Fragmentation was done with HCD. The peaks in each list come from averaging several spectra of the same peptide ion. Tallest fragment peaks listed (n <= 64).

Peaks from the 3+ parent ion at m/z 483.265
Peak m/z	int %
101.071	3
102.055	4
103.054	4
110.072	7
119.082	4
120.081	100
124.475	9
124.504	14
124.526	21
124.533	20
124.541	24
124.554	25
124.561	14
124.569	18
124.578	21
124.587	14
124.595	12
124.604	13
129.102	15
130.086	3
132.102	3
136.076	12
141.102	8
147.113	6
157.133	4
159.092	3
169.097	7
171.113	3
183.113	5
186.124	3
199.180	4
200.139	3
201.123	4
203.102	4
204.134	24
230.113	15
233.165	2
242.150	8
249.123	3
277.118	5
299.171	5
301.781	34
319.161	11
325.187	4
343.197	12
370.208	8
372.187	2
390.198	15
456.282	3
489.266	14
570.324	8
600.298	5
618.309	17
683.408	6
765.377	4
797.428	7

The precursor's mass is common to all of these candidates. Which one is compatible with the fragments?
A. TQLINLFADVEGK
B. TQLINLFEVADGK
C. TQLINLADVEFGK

The peptide is TQLINLFEVADGK (B). Matched ions (b and y): 9 for A, 12 for B and 8 for C.

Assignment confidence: confident, 99%
Interpreted peaks: 147.113: y_1, 204.134: y_2, 319.161: y_3, 390.198: y_4, 489.266: y_5, 618.309: y_6, 765.377: y_7, 230.113: b_2, 343.197: b_3, 456.282: b_4, 570.324: b_5, 683.408: b_6, 129.102: y_1-H2O, 130.086: y_1-NH3, 186.124: y_2-H2O, 372.187: y_4-H2O, 600.298: y_6-H2O, 325.187: b_3-H2O, 101.071: Q immonium, 102.055: E immonium, 120.081: F immonium